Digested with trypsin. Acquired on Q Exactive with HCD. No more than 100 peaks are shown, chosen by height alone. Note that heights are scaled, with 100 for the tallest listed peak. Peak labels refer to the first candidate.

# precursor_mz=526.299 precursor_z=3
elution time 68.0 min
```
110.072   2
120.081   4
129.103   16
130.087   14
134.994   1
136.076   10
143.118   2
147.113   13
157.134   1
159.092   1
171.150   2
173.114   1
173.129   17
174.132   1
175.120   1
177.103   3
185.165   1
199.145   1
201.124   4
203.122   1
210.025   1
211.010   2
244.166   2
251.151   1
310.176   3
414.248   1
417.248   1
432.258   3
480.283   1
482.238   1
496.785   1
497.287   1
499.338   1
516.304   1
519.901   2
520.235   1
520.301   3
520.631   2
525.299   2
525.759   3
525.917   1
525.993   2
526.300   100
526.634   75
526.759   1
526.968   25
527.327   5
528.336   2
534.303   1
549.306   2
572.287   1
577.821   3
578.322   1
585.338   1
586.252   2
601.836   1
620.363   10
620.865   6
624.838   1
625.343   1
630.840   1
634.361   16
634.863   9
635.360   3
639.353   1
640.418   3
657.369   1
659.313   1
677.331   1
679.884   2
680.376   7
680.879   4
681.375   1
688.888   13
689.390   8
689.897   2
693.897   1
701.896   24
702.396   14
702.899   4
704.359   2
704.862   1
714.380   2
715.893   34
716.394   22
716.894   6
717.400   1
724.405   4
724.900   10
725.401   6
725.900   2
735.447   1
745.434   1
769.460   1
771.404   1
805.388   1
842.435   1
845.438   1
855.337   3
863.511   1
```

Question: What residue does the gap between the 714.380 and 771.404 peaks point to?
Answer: The residue mass of glycine (G) is 57.021, which matches the gap of 57.024.

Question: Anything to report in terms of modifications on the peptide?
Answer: No, there is none to report.

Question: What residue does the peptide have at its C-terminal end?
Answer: Lysine (K)

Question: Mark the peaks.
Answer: 147.11 is y1 +K, 310.18 is y2 +Y, 480.28 is y4 +GL, 735.45 is y6 +VR, 863.51 is y8 +GA, 432.26 is y8++, 496.79 is y9++ +E, 639.35 is y11++ +RE, 688.89 is y12++ +V, 745.43 is y13++ +I, 497.29 is y13+++, 201.12 is b2 +SI, 585.34 is b5 +VRE, 714.38 is b6 +E, 771.40 is b7 +G, 842.44 is b8 +A, 549.31 is b10++ +VR, 577.82 is b11++ +G, 634.36 is b12++ +L, 715.89 is b13++ +Y, 129.10 is y1-H2O, 130.09 is y1-NH3, 630.84 is y11-NH3++, 679.88 is y12-H2O++, 680.38 is y12-NH3++, 173.13 is a2, 520.30 is precursor-H2O+++, 526.30 is precursor+++, 136.08 is immonium Y, 174.13 is a2 iso1, 520.63 is precursor-H2O+++ iso1, 526.63 is precursor+++ iso1, 526.97 is precursor+++ iso2, 578.32 is b11++ iso1, 634.86 is b12++ iso1, 635.36 is b12++ iso2, 680.88 is y12-NH3++ iso1, 681.38 is y12-NH3++ iso2, 689.39 is y12++ iso1, 689.90 is y12++ iso2, 716.39 is b13++ iso1, 716.89 is b13++ iso2, 717.40 is b13++ iso3

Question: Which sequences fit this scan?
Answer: SIVREEGAVRGLYK (prob. 0.99)